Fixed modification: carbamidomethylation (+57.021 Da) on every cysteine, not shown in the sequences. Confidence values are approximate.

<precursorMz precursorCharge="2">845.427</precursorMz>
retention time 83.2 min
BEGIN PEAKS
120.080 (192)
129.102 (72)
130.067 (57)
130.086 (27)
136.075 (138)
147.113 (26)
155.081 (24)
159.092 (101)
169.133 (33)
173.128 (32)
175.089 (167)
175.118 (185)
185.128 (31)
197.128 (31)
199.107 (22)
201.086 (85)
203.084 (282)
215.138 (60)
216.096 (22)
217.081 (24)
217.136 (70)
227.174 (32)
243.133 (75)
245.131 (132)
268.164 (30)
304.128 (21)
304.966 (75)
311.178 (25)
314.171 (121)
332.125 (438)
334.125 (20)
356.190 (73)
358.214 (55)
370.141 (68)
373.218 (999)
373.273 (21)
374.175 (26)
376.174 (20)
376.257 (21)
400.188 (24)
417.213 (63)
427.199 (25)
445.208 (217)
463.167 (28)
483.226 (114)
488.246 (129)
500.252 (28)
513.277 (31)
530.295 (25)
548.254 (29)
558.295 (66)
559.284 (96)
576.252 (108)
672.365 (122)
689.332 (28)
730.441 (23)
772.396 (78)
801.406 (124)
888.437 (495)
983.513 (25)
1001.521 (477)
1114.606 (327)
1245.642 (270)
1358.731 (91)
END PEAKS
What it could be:
1) MAELMLLSEIADPTR - 0.99
Molecular formula: C72H124N18O24S2 | Calculated monoisotopic mass: 1688.8477 Da | Share of listed intensity explained: 79% | From protein: Cyclic AMP-dependent transcription factor ATF-6 beta (Atf6b, O35451) | Protein positions: 1-15 | Measured neutral mass: 1688.839 Da | Order taken from the database: M1-A2, P13-T14
Peak annotations:
175.118 → y1
373.218 → y3
488.246 → y4
559.284 → y5
672.365 → y6
801.406 → y7
888.437 → y8
1001.521 → y9
1114.606 → y10
1245.642 → y11
1358.731 → y12
203.084 → b2
332.125 → b3
445.208 → b4
576.252 → b5
689.332 → b6
356.190 → y3-NH3
983.513 → y9-H2O
427.199 → b4-H2O
175.089 → a2
304.128 → a3
417.213 → a4
548.254 → a5
185.128 → internal IA
199.107 → internal PT
201.086 → internal AE
215.138 → internal EL-CO
217.081 → internal SE
217.136 → internal LM-CO
227.174 → internal LL
243.133 → internal EL
245.131 → internal LM
314.171 → internal AEL
358.214 → internal LML
374.175 → internal ELM

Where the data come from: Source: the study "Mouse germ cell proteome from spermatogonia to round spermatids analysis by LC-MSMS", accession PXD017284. The sample was prepared from Mus musculus. Proteolysis: trypsin. Instrument: Q Exactive HF (fragmentation by HCD).